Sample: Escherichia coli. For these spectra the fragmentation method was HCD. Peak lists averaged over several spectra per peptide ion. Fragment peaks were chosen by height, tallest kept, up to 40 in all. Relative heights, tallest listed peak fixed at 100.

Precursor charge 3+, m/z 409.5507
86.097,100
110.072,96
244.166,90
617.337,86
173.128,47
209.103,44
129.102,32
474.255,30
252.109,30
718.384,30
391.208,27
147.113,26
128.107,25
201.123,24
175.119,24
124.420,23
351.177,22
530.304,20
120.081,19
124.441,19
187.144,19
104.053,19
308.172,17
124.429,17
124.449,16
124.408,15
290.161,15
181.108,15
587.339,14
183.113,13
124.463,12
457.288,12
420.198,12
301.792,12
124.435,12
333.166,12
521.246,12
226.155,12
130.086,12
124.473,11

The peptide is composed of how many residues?
Residue count: 11.

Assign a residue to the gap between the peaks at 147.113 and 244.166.
The gap amounts to 97.053; the matching residue is proline (P) at residue mass 97.053.

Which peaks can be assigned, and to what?
y1 +K 147.113
y2 +P 244.166
y4 +TE 474.255
y5 +I 587.339
b2 +HN 252.109
b3 +V 351.177
y1-H2O 129.102
y1-NH3 130.086
y2-H2O 226.155
b3-H2O 333.166
b4-H2O 420.198
b5-H2O 521.246
L/I immonium 86.097
H immonium 110.072

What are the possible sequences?
HNVSTTITEPK
Match confidence: 99%

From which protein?
Type I restriction enzyme EcoKI methylase subunit (hsdM, P08957), residues 91 to 101.

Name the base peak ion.
At m/z 86.097: L/I immonium, corresponding to the immonium ion of leucine or isoleucine.

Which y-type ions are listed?
y1, y2, y4 and y5.